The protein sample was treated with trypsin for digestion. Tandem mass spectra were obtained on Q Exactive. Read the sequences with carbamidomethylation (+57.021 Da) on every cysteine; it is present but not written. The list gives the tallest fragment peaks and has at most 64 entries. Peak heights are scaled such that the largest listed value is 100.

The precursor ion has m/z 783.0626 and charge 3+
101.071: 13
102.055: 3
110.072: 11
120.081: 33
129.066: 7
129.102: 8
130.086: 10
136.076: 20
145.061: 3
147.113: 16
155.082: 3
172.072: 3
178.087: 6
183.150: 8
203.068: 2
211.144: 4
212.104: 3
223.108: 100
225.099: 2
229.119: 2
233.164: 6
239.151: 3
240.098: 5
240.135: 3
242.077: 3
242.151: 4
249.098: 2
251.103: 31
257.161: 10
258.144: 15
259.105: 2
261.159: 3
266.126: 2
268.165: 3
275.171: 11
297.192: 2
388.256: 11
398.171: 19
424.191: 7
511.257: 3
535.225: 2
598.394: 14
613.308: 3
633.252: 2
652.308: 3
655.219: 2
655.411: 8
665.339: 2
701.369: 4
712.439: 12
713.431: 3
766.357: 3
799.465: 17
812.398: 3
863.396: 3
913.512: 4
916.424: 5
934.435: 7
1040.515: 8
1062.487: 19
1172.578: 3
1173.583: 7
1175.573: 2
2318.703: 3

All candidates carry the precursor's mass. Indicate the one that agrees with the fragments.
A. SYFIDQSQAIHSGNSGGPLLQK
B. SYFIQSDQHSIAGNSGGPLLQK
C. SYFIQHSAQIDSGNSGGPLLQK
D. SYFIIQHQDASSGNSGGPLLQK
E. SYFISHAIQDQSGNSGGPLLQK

C (SYFIQHSAQIDSGNSGGPLLQK). b and y ions with a match: 11 for A, 11 for B, 16 for C, 11 for D and 11 for E.

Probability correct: 0.99
Peaks accounted for: {"immonium Q": 101.071, "immonium H": 110.072, "immonium F": 120.081, "y1-H2O": 129.102, "y1-NH3": 130.086, "immonium Y": 136.076, "int SG": 145.061, "y1": 147.113, "int GP": 155.082, "int GN": 172.072, "int PL-CO": 183.150, "int DS": 203.068, "int PL": 211.144, "int GGP": 212.104, "a2": 223.108, "int HS": 225.099, "int ID": 229.119, "int FI-CO": 233.164, "int IQ": 242.151, "b2": 251.103, "y2-H2O": 257.161, "y2-NH3": 258.144, "int SGN": 259.105, "int FI": 261.159, "int QH": 266.126, "int GPL": 268.165, "y2": 275.171, "y3": 388.256, "b3": 398.171, "int QHSA": 424.191, "b4": 511.257, "y5": 598.394, "y6": 655.411, "y7": 712.439, "b14-NH3(2+)": 766.357, "y8": 799.465, "b7": 863.396, "y9": 913.512, "b8-H2O": 916.424, "b8": 934.435, "y20-NH3(2+)": 1040.515, "b9": 1062.487, "y12": 1172.578, "b10": 1175.573}